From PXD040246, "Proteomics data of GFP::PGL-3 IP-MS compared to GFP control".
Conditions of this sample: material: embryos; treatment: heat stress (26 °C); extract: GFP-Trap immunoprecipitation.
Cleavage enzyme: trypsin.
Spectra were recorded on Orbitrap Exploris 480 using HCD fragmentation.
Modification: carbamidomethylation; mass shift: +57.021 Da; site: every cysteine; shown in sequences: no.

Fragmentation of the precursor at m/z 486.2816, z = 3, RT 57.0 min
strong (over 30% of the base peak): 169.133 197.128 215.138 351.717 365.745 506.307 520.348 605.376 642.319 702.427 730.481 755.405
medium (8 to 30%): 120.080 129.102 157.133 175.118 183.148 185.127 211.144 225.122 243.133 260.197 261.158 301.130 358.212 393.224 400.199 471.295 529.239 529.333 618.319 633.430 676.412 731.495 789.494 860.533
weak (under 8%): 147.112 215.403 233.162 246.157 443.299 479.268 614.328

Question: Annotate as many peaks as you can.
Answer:
120.080: imm F
175.118: y1
246.157: y2
301.130: b2
351.717: y6^2+
393.224: y3
400.199: b3
506.307: y4
529.239: b4
605.376: y5
614.328: a5
642.319: b5
702.427: y6
755.405: b6

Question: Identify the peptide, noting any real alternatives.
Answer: YHVELLPVIFAR
Match confidence: 0.99